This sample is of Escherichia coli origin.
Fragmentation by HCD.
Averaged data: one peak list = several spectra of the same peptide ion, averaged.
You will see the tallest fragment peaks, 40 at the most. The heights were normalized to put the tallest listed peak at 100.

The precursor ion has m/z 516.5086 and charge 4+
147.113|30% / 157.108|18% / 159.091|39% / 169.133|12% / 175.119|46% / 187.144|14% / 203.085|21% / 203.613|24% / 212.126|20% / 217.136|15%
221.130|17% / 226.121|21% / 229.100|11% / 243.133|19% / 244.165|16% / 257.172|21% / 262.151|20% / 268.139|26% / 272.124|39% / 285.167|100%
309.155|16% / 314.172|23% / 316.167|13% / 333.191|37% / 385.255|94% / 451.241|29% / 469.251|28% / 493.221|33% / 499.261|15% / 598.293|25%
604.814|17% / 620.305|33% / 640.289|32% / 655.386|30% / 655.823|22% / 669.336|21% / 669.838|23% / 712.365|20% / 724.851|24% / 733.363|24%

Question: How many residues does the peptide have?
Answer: The peptide has 16 residues.

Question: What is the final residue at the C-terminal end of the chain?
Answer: It is lysine (K).

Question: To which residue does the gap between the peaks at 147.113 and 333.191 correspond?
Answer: Here the gap is 186.078, a match for tryptophan (W) with its residue mass of 186.079.

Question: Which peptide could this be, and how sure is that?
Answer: RQPSEQELRDALFC[+57.0215]WK (firm, 99%)

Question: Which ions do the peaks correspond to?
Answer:
147.113 → y1
333.191 → y2
493.221 → y3
640.289 → y4
604.814 → y9^2
669.336 → y10^2
733.363 → y11^2
285.167 → b2
469.251 → b4
598.293 → b5
620.305 → b10^2
655.823 → b11^2
712.365 → b12^2
316.167 → y2-NH3
724.851 → y11-NH3^2
268.139 → b2-NH3
451.241 → b4-H2O
226.121 → b4-H2O^2
257.172 → a2
243.133 → int. EL
159.091 → imm(W)
669.838 → y10^2 M+1

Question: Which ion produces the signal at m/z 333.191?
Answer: That's y2 at m/z 333.191, in other words the last 2 residues (WK), charge 1+.

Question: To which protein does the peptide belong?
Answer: Bifunctional purine biosynthesis protein PurH (purH, P15639), residues 407 to 422.